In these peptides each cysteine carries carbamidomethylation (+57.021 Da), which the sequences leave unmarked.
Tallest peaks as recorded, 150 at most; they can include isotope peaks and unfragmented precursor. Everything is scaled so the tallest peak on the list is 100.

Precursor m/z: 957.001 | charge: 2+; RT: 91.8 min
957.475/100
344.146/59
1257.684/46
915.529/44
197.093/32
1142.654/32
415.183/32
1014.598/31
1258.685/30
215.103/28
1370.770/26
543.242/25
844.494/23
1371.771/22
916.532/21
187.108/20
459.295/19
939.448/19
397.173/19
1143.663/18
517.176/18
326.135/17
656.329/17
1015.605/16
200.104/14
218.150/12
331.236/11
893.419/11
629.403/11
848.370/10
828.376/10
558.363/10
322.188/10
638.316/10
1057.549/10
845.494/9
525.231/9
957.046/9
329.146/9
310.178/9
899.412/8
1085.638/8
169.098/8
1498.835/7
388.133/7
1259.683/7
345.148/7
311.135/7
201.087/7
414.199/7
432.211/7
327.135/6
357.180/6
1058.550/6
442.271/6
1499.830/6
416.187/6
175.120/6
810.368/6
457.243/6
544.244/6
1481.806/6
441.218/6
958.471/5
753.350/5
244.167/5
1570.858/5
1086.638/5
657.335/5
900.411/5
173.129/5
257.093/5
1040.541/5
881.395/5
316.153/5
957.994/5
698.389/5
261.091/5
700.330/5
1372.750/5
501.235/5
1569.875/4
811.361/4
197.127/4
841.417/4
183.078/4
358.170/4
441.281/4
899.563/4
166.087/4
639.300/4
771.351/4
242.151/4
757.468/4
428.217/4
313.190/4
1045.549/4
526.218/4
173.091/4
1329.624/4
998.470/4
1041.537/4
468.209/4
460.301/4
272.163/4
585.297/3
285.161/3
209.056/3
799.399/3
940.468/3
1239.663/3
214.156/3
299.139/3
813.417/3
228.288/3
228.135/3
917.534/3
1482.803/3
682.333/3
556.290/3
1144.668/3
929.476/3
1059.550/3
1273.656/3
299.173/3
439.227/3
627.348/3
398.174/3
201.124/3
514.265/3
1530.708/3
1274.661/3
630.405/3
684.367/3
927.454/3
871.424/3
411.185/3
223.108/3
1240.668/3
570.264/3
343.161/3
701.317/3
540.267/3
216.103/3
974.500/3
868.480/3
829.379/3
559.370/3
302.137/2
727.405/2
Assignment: (+42.01)-TAEAQLDGAVASQAVQLAK
Match probability: 60%
Competing matches: anything else, probability 40%
Neutral mass: 1911.987 Da
Fragment assignments:
int(AE-CO)	173.091
int(AE-H2O)	183.078
a2	187.108
b2-H2O	197.093
int(AQ)	200.104
int(AE)	201.087
y2-NH3	201.124
int(QL-CO)	214.156
b2	215.103
y2	218.150
int(VQ)	228.135
int(QL)	242.151
int(QAV)	299.173
int(EAQ-H2O)	311.135
int(AQL)	313.190
a3	316.153
b3-H2O	326.135
b3-H2O isotope	327.135
int(EAQ)	329.146
y3	331.236
int(DGAV)	343.161
b3	344.146
b3 isotope	345.148
int(QLD)	357.180
b4-H2O	397.173
b4-H2O isotope	398.174
int(QLDG)	414.199
b4	415.183
b4 isotope	416.187
int(AQLD)	428.217
y4-H2O	441.281
y4-NH3	442.271
y4	459.295
y4 isotope	460.301
b5-H2O	525.231
b5-NH3	526.218
b5	543.242
b5 isotope	544.244
y5	558.363
y5 isotope	559.370
y6	629.403
y6 isotope	630.405
b6-H2O	638.316
b6-NH3	639.300
b6	656.329
b6 isotope	657.335
b7-H2O	753.350
b7	771.351
b8-H2O	810.368
b8	828.376
b8 isotope	829.379
y8	844.494
y8 isotope	845.494
a9	871.424
b9-H2O	881.395
b9	899.412
b9 isotope	900.411
y9	915.529
y9 isotope	916.532
y9 2nd isotope	917.534
y10	1014.598
y10 isotope	1015.605
y11	1085.638
y11 isotope	1086.638
y12	1142.654
y12 isotope	1143.663
y12 2nd isotope	1144.668
y13-H2O	1239.663
y13-H2O isotope	1240.668
y13	1257.684
y13 isotope	1258.685
y13 2nd isotope	1259.683
y14	1370.770
y14 isotope	1371.771
y15-NH3	1481.806
y15-NH3 isotope	1482.803
y15	1498.835
y15 isotope	1499.830
y16	1569.875

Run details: The specimen is from Bombyx mori. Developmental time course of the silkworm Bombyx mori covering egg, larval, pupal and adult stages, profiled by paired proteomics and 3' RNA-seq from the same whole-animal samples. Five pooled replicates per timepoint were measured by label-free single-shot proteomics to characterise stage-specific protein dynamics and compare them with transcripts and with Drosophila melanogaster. The sample: material: whole animal; time: pupa, day 3 post-pupation; stage: pupa. Protease used: trypsin. Precursors were fragmented using HCD; instrument: Orbitrap Exploris 480.